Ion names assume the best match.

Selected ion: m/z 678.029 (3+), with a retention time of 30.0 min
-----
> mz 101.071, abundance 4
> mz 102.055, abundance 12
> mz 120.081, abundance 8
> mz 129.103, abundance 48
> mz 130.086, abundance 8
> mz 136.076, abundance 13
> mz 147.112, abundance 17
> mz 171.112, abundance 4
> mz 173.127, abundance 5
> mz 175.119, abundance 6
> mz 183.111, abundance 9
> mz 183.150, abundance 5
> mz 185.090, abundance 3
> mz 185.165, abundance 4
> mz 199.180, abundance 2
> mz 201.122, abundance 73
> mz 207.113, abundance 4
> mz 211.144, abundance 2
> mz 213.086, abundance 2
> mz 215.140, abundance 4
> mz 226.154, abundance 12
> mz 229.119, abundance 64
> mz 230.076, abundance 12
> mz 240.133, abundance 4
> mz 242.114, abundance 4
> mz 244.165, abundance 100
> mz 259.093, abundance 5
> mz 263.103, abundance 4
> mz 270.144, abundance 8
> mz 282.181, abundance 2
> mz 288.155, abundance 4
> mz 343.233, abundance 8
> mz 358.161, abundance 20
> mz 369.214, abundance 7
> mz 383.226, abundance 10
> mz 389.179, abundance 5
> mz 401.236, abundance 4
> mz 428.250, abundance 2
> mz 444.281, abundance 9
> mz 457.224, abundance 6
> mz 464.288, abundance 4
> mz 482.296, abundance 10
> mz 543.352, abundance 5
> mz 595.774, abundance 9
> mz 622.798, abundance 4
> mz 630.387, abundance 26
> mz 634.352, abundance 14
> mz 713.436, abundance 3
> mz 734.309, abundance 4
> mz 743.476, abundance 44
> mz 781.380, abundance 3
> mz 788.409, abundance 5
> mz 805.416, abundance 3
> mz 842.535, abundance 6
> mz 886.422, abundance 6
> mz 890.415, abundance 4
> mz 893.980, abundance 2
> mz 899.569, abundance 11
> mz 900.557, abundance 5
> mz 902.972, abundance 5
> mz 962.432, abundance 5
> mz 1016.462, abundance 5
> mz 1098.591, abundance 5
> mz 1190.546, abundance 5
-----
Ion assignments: 244.165 (y2) | 201.122 (a2) | 229.119 (b2) | 129.103 (y1-H2O) | 743.476 (y7) | 630.387 (y6) | 358.161 (b3) | 147.112 (y1) | 102.055 (imm. E) | 226.154 (y2-H2O) | 899.569 (y9) | 595.774 (b11^2) | 444.281 (y4) | 343.233 (y3) | 130.086 (y1-NH3) | 270.144 (int. SVT-H2O) | 457.224 (b4) | 842.535 (y8) | 1190.546 (b11) | 788.409 (y15^2) | 259.093 (int. EE) | 543.352 (y5) | 288.155 (int. SVT) | 890.415 (b8) | 428.250 (int. EVKA) | 893.980 (y17-NH3^2)
Potential peptides:
1) VEEVKASM[Oxidation]ENGVLSVTVPK: confident
Intensity explained: 72%; Backbone bonds with an ion: 13 of 18; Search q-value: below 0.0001; Observed mass: 2031.065 Da

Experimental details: The sample was obtained from Arabidopsis thaliana. Conditions of this sample: strain: Col-0; material: seedling nuclei; time: 15-day-old seedlings; medium: MS medium with 1% sucrose; extract: nuclear protein extract. Digest: trypsin. Acquired on Q Exactive Plus.